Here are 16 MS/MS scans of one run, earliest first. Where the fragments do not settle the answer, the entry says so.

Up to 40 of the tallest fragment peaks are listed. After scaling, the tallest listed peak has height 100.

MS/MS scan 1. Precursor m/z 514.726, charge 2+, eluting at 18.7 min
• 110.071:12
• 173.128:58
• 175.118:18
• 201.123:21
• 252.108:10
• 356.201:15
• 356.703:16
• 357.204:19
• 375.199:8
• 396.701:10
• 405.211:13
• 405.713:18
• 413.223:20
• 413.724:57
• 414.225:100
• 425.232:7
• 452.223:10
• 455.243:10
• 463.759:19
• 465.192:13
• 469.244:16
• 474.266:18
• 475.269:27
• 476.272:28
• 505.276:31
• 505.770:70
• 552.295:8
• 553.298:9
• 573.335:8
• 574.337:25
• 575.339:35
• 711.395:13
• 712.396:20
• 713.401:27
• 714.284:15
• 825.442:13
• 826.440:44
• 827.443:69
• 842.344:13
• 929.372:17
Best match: VSQDM(+15.99)YNR
Conf.: high, 90%
Competing matches: n/a
PTMs: oxidation on M5
Molecular formula: C41H65N13O16S
Fragment matches:
• 110.071:12 = ?
• 173.128:58 = ?
• 175.118:18 = y1
• 201.123:21 = ?
• 252.108:10 = ?
• 356.201:15 = ?
• 356.703:16 = ?
• 357.204:19 = ?
• 375.199:8 = ?
• 396.701:10 = ?
• 405.211:13 = ?
• 405.713:18 = ?
• 413.223:20 = ?
• 413.724:57 = ?
• 414.225:100 = ?
• 425.232:7 = ?
• 452.223:10 = y3
• 455.243:10 = ?
• 463.759:19 = ?
• 465.192:13 = y7 2+
• 469.244:16 = ?
• 474.266:18 = ?
• 475.269:27 = ?
• 476.272:28 = ?
• 505.276:31 = ?
• 505.770:70 = ?
• 552.295:8 = ?
• 553.298:9 = ?
• 573.335:8 = ?
• 574.337:25 = ?
• 575.339:35 = ?
• 711.395:13 = ?
• 712.396:20 = ?
• 713.401:27 = ?
• 714.284:15 = y5
• 825.442:13 = ?
• 826.440:44 = ?
• 827.443:69 = ?
• 842.344:13 = y6
• 929.372:17 = y7

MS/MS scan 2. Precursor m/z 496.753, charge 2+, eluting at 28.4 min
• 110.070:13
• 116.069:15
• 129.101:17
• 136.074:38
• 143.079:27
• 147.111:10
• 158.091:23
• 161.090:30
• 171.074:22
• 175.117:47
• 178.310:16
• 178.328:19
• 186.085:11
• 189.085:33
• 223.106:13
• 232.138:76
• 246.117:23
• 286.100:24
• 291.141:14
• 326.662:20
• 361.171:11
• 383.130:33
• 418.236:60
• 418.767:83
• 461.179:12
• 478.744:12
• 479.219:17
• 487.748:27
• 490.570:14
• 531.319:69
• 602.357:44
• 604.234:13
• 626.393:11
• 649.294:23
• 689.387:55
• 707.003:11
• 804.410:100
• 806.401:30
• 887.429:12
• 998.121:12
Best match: STDSALSVGR
Conf.: very high, 99%
Competing matches: n/a
PTMs: none
Molecular formula: C39H69N13O17
Fragment matches:
• 110.070:13 = ?
• 116.069:15 = ?
• 129.101:17 = ?
• 136.074:38 = ?
• 143.079:27 = ?
• 147.111:10 = ?
• 158.091:23 = y1-NH3
• 161.090:30 = a2
• 171.074:22 = b2-H2O
• 175.117:47 = y1
• 178.310:16 = ?
• 178.328:19 = ?
• 186.085:11 = ?
• 189.085:33 = b2
• 223.106:13 = ?
• 232.138:76 = y2
• 246.117:23 = ?
• 286.100:24 = b3-H2O
• 291.141:14 = ?
• 326.662:20 = ?
• 361.171:11 = ?
• 383.130:33 = ?
• 418.236:60 = y4
• 418.767:83 = ?
• 461.179:12 = ?
• 478.744:12 = ?
• 479.219:17 = ?
• 487.748:27 = parent-H2O 2+
• 490.570:14 = ?
• 531.319:69 = y5
• 602.357:44 = y6
• 604.234:13 = ?
• 626.393:11 = ?
• 649.294:23 = ?
• 689.387:55 = y7
• 707.003:11 = ?
• 804.410:100 = y8
• 806.401:30 = ?
• 887.429:12 = ?
• 998.121:12 = ?

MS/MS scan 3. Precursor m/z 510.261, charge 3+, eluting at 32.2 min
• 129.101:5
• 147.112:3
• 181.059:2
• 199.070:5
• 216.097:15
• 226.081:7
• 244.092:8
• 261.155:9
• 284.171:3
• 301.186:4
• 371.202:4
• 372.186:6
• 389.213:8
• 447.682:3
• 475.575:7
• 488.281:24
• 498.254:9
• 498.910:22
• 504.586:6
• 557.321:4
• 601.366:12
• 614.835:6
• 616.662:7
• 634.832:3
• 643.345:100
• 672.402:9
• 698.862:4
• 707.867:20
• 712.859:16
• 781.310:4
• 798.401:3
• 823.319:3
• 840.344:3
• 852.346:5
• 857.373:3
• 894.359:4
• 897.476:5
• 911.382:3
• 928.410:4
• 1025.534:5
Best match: NEGDRVGEALVQNK
Conf.: very high, 99%
Competing matches: n/a
PTMs: none
Molecular formula: C62H105N21O24
Fragment matches:
• 129.101:5 = y1-H2O
• 147.112:3 = y1
• 181.059:2 = ?
• 199.070:5 = ?
• 216.097:15 = a2
• 226.081:7 = b2-H2O
• 244.092:8 = b2
• 261.155:9 = y2
• 284.171:3 = ?
• 301.186:4 = y5 2+
• 371.202:4 = y3-H2O
• 372.186:6 = y3-NH3
• 389.213:8 = y3
• 447.682:3 = ?
• 475.575:7 = ?
• 488.281:24 = y4
• 498.254:9 = ?
• 498.910:22 = ?
• 504.586:6 = parent-NH3 3+
• 557.321:4 = y10 2+
• 601.366:12 = y5
• 614.835:6 = y11 2+
• 616.662:7 = ?
• 634.832:3 = y12-NH3 2+
• 643.345:100 = y12 2+
• 672.402:9 = y6
• 698.862:4 = y13-H2O 2+
• 707.867:20 = y13 2+
• 712.859:16 = ?
• 781.310:4 = ?
• 798.401:3 = ?
• 823.319:3 = ?
• 840.344:3 = b8-NH3
• 852.346:5 = ?
• 857.373:3 = b8
• 894.359:4 = ?
• 897.476:5 = ?
• 911.382:3 = b9-NH3
• 928.410:4 = b9
• 1025.534:5 = ?

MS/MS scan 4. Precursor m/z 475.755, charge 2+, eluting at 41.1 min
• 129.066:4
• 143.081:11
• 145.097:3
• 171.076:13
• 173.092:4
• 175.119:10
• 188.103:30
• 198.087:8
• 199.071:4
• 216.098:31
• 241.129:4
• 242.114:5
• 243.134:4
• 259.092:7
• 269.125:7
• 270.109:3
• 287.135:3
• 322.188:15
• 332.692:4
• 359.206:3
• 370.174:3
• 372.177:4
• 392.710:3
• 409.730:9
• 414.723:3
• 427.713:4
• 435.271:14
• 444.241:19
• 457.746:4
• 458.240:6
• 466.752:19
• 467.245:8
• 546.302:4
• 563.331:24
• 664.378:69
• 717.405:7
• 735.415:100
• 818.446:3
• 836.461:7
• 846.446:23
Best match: NTATQLFR
Conf.: very high, 99%
Competing matches: n/a
PTMs: none
Molecular formula: C41H67N13O13
Fragment matches:
• 129.066:4 = ?
• 143.081:11 = ?
• 145.097:3 = internal TA-CO
• 171.076:13 = ?
• 173.092:4 = internal TA
• 175.119:10 = y1
• 188.103:30 = a2
• 198.087:8 = b2-H2O
• 199.071:4 = b2-NH3
• 216.098:31 = b2
• 241.129:4 = ?
• 242.114:5 = ?
• 243.134:4 = ?
• 259.092:7 = ?
• 269.125:7 = b3-H2O
• 270.109:3 = b3-NH3
• 287.135:3 = b3
• 322.188:15 = y2
• 332.692:4 = y5 2+
• 359.206:3 = y6-H2O 2+
• 370.174:3 = b4-H2O
• 372.177:4 = ?
• 392.710:3 = ?
• 409.730:9 = y7-H2O 2+
• 414.723:3 = ?
• 427.713:4 = ?
• 435.271:14 = y3
• 444.241:19 = ?
• 457.746:4 = ?
• 458.240:6 = ?
• 466.752:19 = parent-H2O 2+
• 467.245:8 = parent-NH3 2+
• 546.302:4 = y4-NH3
• 563.331:24 = y4
• 664.378:69 = y5
• 717.405:7 = y6-H2O
• 735.415:100 = y6
• 818.446:3 = y7-H2O
• 836.461:7 = y7
• 846.446:23 = ?

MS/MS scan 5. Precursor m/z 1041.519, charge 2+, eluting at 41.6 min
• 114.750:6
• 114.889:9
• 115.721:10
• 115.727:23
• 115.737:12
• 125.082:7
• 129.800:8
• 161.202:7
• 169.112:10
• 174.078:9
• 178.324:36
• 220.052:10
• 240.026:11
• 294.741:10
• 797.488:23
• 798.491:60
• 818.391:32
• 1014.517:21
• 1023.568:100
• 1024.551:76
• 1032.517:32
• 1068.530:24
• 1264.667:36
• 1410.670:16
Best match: ESEAVRPEAVPVPAGSTEEK
Conf.: low, 60%
Competing matches: something unlisted (low, 40%)
Fragment matches:
• 114.750:6 = ?
• 114.889:9 = ?
• 115.721:10 = ?
• 115.727:23 = ?
• 115.737:12 = ?
• 125.082:7 = ?
• 129.800:8 = ?
• 161.202:7 = ?
• 169.112:10 = ?
• 174.078:9 = ?
• 178.324:36 = ?
• 220.052:10 = ?
• 240.026:11 = ?
• 294.741:10 = ?
• 797.488:23 = ?
• 798.491:60 = ?
• 818.391:32 = y8
• 1014.517:21 = y10
• 1023.568:100 = ?
• 1024.551:76 = ?
• 1032.517:32 = parent-H2O 2+
• 1068.530:24 = b10
• 1264.667:36 = b12
• 1410.670:16 = ?

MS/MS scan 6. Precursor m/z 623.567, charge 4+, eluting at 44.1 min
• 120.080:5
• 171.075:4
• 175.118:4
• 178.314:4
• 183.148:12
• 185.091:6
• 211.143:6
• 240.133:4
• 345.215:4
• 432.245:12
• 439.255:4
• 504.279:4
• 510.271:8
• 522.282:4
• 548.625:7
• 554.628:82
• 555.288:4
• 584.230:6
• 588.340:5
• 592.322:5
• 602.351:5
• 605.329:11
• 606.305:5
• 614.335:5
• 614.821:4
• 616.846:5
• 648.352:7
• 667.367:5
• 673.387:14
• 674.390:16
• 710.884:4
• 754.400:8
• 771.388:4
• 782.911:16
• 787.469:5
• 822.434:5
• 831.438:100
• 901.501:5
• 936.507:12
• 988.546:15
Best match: GDSTTSAPLPGSSTGVHTALPRPER
Conf.: high, 90%
Competing matches: n/a
PTMs: none
Molecular formula: C104H171N33O38
Fragment matches:
• 120.080:5 = ?
• 171.075:4 = ?
• 175.118:4 = y1
• 178.314:4 = ?
• 183.148:12 = internal PL-CO
• 185.091:6 = ?
• 211.143:6 = internal PL
• 240.133:4 = ?
• 345.215:4 = ?
• 432.245:12 = ?
• 439.255:4 = ?
• 504.279:4 = ?
• 510.271:8 = ?
• 522.282:4 = y15 3+
• 548.625:7 = ?
• 554.628:82 = y16 3+
• 555.288:4 = ?
• 584.230:6 = ?
• 588.340:5 = y10 2+
• 592.322:5 = y17 3+
• 602.351:5 = ?
• 605.329:11 = ?
• 606.305:5 = ?
• 614.335:5 = ?
• 614.821:4 = ?
• 616.846:5 = y11 2+
• 648.352:7 = y19 3+
• 667.367:5 = y12 2+
• 673.387:14 = ?
• 674.390:16 = ?
• 710.884:4 = y13 2+
• 754.400:8 = y14 2+
• 771.388:4 = ?
• 782.911:16 = y15 2+
• 787.469:5 = ?
• 822.434:5 = y16-H2O 2+
• 831.438:100 = y16 2+
• 901.501:5 = ?
• 936.507:12 = y18 2+
• 988.546:15 = ?
Likely interfering peptide: GSISNIAAVSPTK (2+, m/z 622.84): y3 345.215, y4 432.245, y6 602.351, y7 673.387

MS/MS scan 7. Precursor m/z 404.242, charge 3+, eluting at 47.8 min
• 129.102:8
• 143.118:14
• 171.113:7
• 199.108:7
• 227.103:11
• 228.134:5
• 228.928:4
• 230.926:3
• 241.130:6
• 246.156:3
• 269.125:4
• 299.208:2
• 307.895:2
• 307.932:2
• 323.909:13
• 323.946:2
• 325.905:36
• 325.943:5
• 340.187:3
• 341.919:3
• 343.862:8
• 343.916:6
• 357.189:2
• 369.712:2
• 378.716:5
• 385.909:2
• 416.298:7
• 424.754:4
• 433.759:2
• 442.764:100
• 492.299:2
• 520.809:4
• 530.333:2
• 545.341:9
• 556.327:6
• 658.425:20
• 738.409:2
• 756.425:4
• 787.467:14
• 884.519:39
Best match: VAGVPELEIRK
Conf.: very high, 99%
Competing matches: n/a
PTMs: none
Molecular formula: C54H95N15O16
Fragment matches:
• 129.102:8 = y1-H2O
• 143.118:14 = a2
• 171.113:7 = b2
• 199.108:7 = internal PE-CO
• 227.103:11 = internal PE
• 228.134:5 = b3
• 228.928:4 = ?
• 230.926:3 = ?
• 241.130:6 = ?
• 246.156:3 = ?
• 269.125:4 = ?
• 299.208:2 = ?
• 307.895:2 = ?
• 307.932:2 = ?
• 323.909:13 = ?
• 323.946:2 = ?
• 325.905:36 = ?
• 325.943:5 = ?
• 340.187:3 = internal PEL
• 341.919:3 = ?
• 343.862:8 = ?
• 343.916:6 = ?
• 357.189:2 = ?
• 369.712:2 = ?
• 378.716:5 = ?
• 385.909:2 = ?
• 416.298:7 = y3
• 424.754:4 = ?
• 433.759:2 = y7-H2O 2+
• 442.764:100 = y7 2+
• 492.299:2 = y8 2+
• 520.809:4 = y9 2+
• 530.333:2 = ?
• 545.341:9 = y4
• 556.327:6 = y10 2+
• 658.425:20 = y5
• 738.409:2 = ?
• 756.425:4 = ?
• 787.467:14 = y6
• 884.519:39 = y7

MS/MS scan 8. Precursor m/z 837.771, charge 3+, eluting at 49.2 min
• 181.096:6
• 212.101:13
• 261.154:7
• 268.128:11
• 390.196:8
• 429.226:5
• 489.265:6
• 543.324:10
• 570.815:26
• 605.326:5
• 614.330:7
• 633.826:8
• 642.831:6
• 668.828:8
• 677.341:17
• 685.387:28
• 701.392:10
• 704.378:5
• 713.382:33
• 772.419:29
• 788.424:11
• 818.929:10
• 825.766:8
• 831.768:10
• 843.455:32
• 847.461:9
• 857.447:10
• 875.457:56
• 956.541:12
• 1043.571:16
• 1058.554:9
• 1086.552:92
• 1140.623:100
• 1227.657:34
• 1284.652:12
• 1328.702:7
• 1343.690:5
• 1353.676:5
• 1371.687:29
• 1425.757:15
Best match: RTSVVSASSPNPTSPSLASPVVEGGK
Conf.: very high, 99%
Competing matches: n/a
PTMs: none
Molecular formula: C106H179N31O39
Fragment matches:
• 181.096:6 = ?
• 212.101:13 = internal PN
• 261.154:7 = y3
• 268.128:11 = ?
• 390.196:8 = y4
• 429.226:5 = b9-H2O 2+
• 489.265:6 = y5
• 543.324:10 = b5
• 570.815:26 = y12 2+
• 605.326:5 = y13-H2O 2+
• 614.330:7 = y13 2+
• 633.826:8 = b13-H2O 2+
• 642.831:6 = b13 2+
• 668.828:8 = ?
• 677.341:17 = b14-H2O 2+
• 685.387:28 = y7
• 701.392:10 = b7
• 704.378:5 = y15-H2O 2+
• 713.382:33 = y15 2+
• 772.419:29 = y8
• 788.424:11 = b8
• 818.929:10 = y17 2+
• 825.766:8 = ?
• 831.768:10 = parent-H2O 3+
• 843.455:32 = y9
• 847.461:9 = a9
• 857.447:10 = b9-H2O
• 875.457:56 = b9
• 956.541:12 = y10
• 1043.571:16 = y11
• 1058.554:9 = a11
• 1086.552:92 = b11
• 1140.623:100 = y12
• 1227.657:34 = y13
• 1284.652:12 = b13
• 1328.702:7 = y14
• 1343.690:5 = a14
• 1353.676:5 = b14-H2O
• 1371.687:29 = b14
• 1425.757:15 = y15

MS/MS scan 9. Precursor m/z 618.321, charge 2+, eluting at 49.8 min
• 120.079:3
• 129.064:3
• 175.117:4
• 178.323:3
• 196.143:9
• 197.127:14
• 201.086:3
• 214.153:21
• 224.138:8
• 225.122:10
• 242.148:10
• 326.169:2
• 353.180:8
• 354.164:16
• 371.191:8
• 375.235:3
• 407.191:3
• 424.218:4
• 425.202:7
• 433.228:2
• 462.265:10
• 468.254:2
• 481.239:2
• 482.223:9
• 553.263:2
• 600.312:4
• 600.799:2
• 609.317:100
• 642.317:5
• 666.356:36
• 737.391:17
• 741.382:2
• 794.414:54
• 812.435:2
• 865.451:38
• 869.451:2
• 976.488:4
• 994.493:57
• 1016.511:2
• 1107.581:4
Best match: QLEAGAGFSSLR
Conf.: very high, 99%
Competing matches: n/a
PTMs: none
Molecular formula: C53H86N16O18
Fragment matches:
• 120.079:3 = immonium F
• 129.064:3 = internal AG
• 175.117:4 = y1
• 178.323:3 = ?
• 196.143:9 = ?
• 197.127:14 = ?
• 201.086:3 = internal EA
• 214.153:21 = a2
• 224.138:8 = b2-H2O
• 225.122:10 = b2-NH3
• 242.148:10 = b2
• 326.169:2 = ?
• 353.180:8 = b3-H2O
• 354.164:16 = b3-NH3
• 371.191:8 = b3
• 375.235:3 = y3
• 407.191:3 = ?
• 424.218:4 = b4-H2O
• 425.202:7 = b4-NH3
• 433.228:2 = y9 2+
• 462.265:10 = y4
• 468.254:2 = ?
• 481.239:2 = b5-H2O
• 482.223:9 = b5-NH3
• 553.263:2 = b6-NH3
• 600.312:4 = ?
• 600.799:2 = ?
• 609.317:100 = parent-H2O 2+
• 642.317:5 = ?
• 666.356:36 = y6
• 737.391:17 = y7
• 741.382:2 = ?
• 794.414:54 = y8
• 812.435:2 = ?
• 865.451:38 = y9
• 869.451:2 = ?
• 976.488:4 = y10-H2O
• 994.493:57 = y10
• 1016.511:2 = ?
• 1107.581:4 = y11

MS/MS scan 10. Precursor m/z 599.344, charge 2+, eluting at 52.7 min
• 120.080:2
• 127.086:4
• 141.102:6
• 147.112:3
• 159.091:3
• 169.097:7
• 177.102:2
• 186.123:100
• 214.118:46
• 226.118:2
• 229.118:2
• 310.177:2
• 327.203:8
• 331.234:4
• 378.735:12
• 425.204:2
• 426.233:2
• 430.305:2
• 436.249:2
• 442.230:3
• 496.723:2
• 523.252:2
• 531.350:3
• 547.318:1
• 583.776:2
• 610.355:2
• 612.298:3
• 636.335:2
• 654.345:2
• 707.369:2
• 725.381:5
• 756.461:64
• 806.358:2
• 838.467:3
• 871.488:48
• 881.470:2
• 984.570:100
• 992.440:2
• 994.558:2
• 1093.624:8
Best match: NVIDPQTVALK
Conf.: very high, 99%
Competing matches: n/a
PTMs: none
Molecular formula: C53H92N14O17
Fragment matches:
• 120.080:2 = ?
• 127.086:4 = ?
• 141.102:6 = ?
• 147.112:3 = y1
• 159.091:3 = ?
• 169.097:7 = ?
• 177.102:2 = ?
• 186.123:100 = a2
• 214.118:46 = b2
• 226.118:2 = internal PQ
• 229.118:2 = internal ID
• 310.177:2 = b3-NH3
• 327.203:8 = b3
• 331.234:4 = y3
• 378.735:12 = y7 2+
• 425.204:2 = b4-NH3
• 426.233:2 = internal PQTV
• 430.305:2 = y4
• 436.249:2 = y8 2+
• 442.230:3 = b4
• 496.723:2 = ?
• 523.252:2 = ?
• 531.350:3 = y5
• 547.318:1 = ?
• 583.776:2 = ?
• 610.355:2 = internal PQTVAL
• 612.298:3 = ?
• 636.335:2 = ?
• 654.345:2 = ?
• 707.369:2 = ?
• 725.381:5 = ?
• 756.461:64 = y7
• 806.358:2 = ?
• 838.467:3 = ?
• 871.488:48 = y8
• 881.470:2 = ?
• 984.570:100 = y9
• 992.440:2 = ?
• 994.558:2 = ?
• 1093.624:8 = ?

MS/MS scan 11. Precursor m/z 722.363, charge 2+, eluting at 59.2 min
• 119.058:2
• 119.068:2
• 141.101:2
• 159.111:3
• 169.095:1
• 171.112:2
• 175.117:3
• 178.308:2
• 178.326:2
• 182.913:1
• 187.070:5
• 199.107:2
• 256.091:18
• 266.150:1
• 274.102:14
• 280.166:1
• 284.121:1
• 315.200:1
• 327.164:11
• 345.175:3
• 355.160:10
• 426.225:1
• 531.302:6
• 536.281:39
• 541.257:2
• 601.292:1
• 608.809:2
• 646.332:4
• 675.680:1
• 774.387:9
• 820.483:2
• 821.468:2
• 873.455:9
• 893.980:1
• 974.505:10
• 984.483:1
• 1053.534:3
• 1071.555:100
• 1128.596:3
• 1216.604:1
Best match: ADSVPTVQDWAVR
Conf.: very high, 99%
Competing matches: n/a
PTMs: none
Molecular formula: C63H98N18O21
Fragment matches:
• 119.058:2 = ?
• 119.068:2 = ?
• 141.101:2 = ?
• 159.111:3 = ?
• 169.095:1 = ?
• 171.112:2 = internal AV
• 175.117:3 = y1
• 178.308:2 = ?
• 178.326:2 = ?
• 182.913:1 = ?
• 187.070:5 = b2
• 199.107:2 = internal PT
• 256.091:18 = b3-H2O
• 266.150:1 = ?
• 274.102:14 = b3
• 280.166:1 = ?
• 284.121:1 = ?
• 315.200:1 = ?
• 327.164:11 = ?
• 345.175:3 = ?
• 355.160:10 = b4-H2O
• 426.225:1 = ?
• 531.302:6 = y4
• 536.281:39 = y9 2+
• 541.257:2 = internal PTVQD
• 601.292:1 = ?
• 608.809:2 = ?
• 646.332:4 = y5
• 675.680:1 = ?
• 774.387:9 = y6
• 820.483:2 = ?
• 821.468:2 = ?
• 873.455:9 = y7
• 893.980:1 = ?
• 974.505:10 = y8
• 984.483:1 = ?
• 1053.534:3 = y9-H2O
• 1071.555:100 = y9
• 1128.596:3 = ?
• 1216.604:1 = ?

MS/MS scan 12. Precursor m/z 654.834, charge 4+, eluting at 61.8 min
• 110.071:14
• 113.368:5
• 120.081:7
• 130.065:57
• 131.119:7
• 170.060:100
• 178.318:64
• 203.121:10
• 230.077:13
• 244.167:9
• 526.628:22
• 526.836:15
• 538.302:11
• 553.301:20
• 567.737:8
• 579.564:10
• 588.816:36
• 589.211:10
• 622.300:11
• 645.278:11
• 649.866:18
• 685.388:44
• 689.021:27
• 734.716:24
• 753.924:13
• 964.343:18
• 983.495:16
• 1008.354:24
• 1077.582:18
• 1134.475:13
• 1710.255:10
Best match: TEALHVTDGDAHAMDVAVLERPLR
Conf.: high, 90%
Competing matches: n/a
PTMs: none
Molecular formula: C111H182N34O37S
Fragment matches:
• 110.071:14 = immonium H
• 113.368:5 = ?
• 120.081:7 = ?
• 130.065:57 = ?
• 131.119:7 = ?
• 170.060:100 = ?
• 178.318:64 = ?
• 203.121:10 = ?
• 230.077:13 = ?
• 244.167:9 = ?
• 526.628:22 = y14 3+
• 526.836:15 = y9 2+
• 538.302:11 = ?
• 553.301:20 = ?
• 567.737:8 = ?
• 579.564:10 = ?
• 588.816:36 = ?
• 589.211:10 = ?
• 622.300:11 = ?
• 645.278:11 = ?
• 649.866:18 = y11 2+
• 685.388:44 = y12 2+
• 689.021:27 = y19 3+
• 734.716:24 = y20 3+
• 753.924:13 = y13 2+
• 964.343:18 = ?
• 983.495:16 = y18 2+
• 1008.354:24 = ?
• 1077.582:18 = ?
• 1134.475:13 = ?
• 1710.255:10 = ?

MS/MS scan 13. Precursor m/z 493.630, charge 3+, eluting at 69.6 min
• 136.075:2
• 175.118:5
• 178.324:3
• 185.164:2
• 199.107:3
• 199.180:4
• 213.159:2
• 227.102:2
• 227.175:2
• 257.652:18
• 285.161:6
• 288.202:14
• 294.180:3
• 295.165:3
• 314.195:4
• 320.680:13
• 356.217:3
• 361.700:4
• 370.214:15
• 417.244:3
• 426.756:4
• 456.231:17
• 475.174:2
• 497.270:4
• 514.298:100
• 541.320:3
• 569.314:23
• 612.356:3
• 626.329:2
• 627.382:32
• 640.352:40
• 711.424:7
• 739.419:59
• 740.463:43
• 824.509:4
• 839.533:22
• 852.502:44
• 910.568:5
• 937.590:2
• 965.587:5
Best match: RNGQLAVLLPELR
Conf.: very high, 99%
Competing matches: n/a
PTMs: none
Molecular formula: C65H115N21O18
Fragment matches:
• 136.075:2 = ?
• 175.118:5 = y1
• 178.324:3 = ?
• 185.164:2 = internal VL-CO
• 199.107:3 = internal PE-CO
• 199.180:4 = internal LL-CO
• 213.159:2 = internal VL
• 227.102:2 = internal PE
• 227.175:2 = internal LL
• 257.652:18 = y4 2+
• 285.161:6 = b5 2+
• 288.202:14 = y2
• 294.180:3 = ?
• 295.165:3 = ?
• 314.195:4 = y5 2+
• 320.680:13 = b6 2+
• 356.217:3 = ?
• 361.700:4 = b7-NH3 2+
• 370.214:15 = b7 2+
• 417.244:3 = y3
• 426.756:4 = b8 2+
• 456.231:17 = b4
• 475.174:2 = ?
• 497.270:4 = y4-NH3
• 514.298:100 = y4
• 541.320:3 = a5
• 569.314:23 = b5
• 612.356:3 = a6
• 626.329:2 = ?
• 627.382:32 = y5
• 640.352:40 = b6
• 711.424:7 = a7
• 739.419:59 = b7
• 740.463:43 = y6
• 824.509:4 = a8
• 839.533:22 = y7
• 852.502:44 = b8
• 910.568:5 = y8
• 937.590:2 = a9
• 965.587:5 = b9

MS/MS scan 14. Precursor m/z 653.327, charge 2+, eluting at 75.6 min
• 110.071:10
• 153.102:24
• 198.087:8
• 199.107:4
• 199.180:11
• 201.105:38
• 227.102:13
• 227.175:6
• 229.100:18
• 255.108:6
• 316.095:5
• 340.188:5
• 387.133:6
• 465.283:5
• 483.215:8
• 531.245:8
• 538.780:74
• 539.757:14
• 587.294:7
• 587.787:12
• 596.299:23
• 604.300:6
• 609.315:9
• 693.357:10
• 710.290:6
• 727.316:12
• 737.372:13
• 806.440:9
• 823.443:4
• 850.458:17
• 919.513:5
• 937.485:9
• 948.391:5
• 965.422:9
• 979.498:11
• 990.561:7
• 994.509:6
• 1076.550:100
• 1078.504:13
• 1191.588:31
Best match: PMPEIQWTFR at M+1
Conf.: high, 90%
Competing matches: n/a
PTMs: none
Molecular formula: C61H89N15O15S
Fragment matches:
• 110.071:10 = ?
• 153.102:24 = ?
• 198.087:8 = ?
• 199.107:4 = internal PE-CO
• 199.180:11 = ?
• 201.105:38 = a2
• 227.102:13 = internal PE
• 227.175:6 = ?
• 229.100:18 = b2
• 255.108:6 = ?
• 316.095:5 = ?
• 340.188:5 = internal PEI
• 387.133:6 = ?
• 465.283:5 = ?
• 483.215:8 = ?
• 531.245:8 = ?
• 538.780:74 = y8 2+
• 539.757:14 = ?
• 587.294:7 = ?
• 587.787:12 = ?
• 596.299:23 = ?
• 604.300:6 = y9 2+
• 609.315:9 = y4
• 693.357:10 = ?
• 710.290:6 = ?
• 727.316:12 = ?
• 737.372:13 = y5
• 806.440:9 = ?
• 823.443:4 = ?
• 850.458:17 = y6
• 919.513:5 = ?
• 937.485:9 = ?
• 948.391:5 = ?
• 965.422:9 = ?
• 979.498:11 = y7
• 990.561:7 = ?
• 994.509:6 = ?
• 1076.550:100 = y8
• 1078.504:13 = ?
• 1191.588:31 = ?

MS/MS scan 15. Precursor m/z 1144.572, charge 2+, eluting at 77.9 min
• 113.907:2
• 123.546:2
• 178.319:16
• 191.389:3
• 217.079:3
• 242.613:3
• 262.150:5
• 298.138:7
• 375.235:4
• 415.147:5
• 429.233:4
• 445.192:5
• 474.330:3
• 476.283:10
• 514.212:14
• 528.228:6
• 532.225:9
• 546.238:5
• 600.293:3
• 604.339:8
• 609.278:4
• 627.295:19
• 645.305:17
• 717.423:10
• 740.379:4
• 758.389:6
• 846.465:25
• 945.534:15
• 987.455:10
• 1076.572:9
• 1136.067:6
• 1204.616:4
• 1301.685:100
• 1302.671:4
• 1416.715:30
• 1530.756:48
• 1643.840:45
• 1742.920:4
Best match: ISEDTVLNDPQMVELQTLSR
Conf.: very high, 99%
Competing matches: n/a
PTMs: none
Molecular formula: C96H162N26O36S
Fragment matches:
• 113.907:2 = ?
• 123.546:2 = ?
• 178.319:16 = ?
• 191.389:3 = ?
• 217.079:3 = internal SE
• 242.613:3 = ?
• 262.150:5 = y2
• 298.138:7 = ?
• 375.235:4 = y3
• 415.147:5 = ?
• 429.233:4 = internal DTVL
• 445.192:5 = b4
• 474.330:3 = ?
• 476.283:10 = y4
• 514.212:14 = ?
• 528.228:6 = b5-H2O
• 532.225:9 = ?
• 546.238:5 = b5
• 600.293:3 = ?
• 604.339:8 = y5
• 609.278:4 = ?
• 627.295:19 = b6-H2O
• 645.305:17 = b6
• 717.423:10 = y6
• 740.379:4 = b7-H2O
• 758.389:6 = b7
• 846.465:25 = y7
• 945.534:15 = y8
• 987.455:10 = b9
• 1076.572:9 = y9
• 1136.067:6 = parent-NH3 2+
• 1204.616:4 = ?
• 1301.685:100 = y11
• 1302.671:4 = ?
• 1416.715:30 = y12
• 1530.756:48 = y13
• 1643.840:45 = y14
• 1742.920:4 = y15

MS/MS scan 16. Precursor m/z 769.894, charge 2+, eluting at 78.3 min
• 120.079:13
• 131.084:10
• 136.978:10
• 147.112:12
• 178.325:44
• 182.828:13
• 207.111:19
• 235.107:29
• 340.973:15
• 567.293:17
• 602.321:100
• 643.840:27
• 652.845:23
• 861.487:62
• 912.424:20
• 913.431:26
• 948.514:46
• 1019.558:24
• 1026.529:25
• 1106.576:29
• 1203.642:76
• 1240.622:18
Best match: SFTPSASPFDTLIR
Conf.: high, 90%
Competing matches: n/a
PTMs: none
Molecular formula: C70H107N17O22
Fragment matches:
• 120.079:13 = immonium F
• 131.084:10 = ?
• 136.978:10 = ?
• 147.112:12 = ?
• 178.325:44 = ?
• 182.828:13 = ?
• 207.111:19 = a2
• 235.107:29 = b2
• 340.973:15 = ?
• 567.293:17 = ?
• 602.321:100 = y11 2+
• 643.840:27 = y12-H2O 2+
• 652.845:23 = y12 2+
• 861.487:62 = y7
• 912.424:20 = ?
• 913.431:26 = ?
• 948.514:46 = y8
• 1019.558:24 = y9
• 1026.529:25 = ?
• 1106.576:29 = y10
• 1203.642:76 = y11
• 1240.622:18 = ?

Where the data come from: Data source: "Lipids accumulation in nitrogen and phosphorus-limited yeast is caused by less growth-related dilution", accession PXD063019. Organisms in this study: Yarrowia lipolytica and Rhodotorula toruloides. Experimental condition: strain: IFO0880; material: cells; method: label-free data-dependent acquisition, Orbitrap Fusion Lumos. The digesting enzyme was trypsin. Fragmentation = HCD.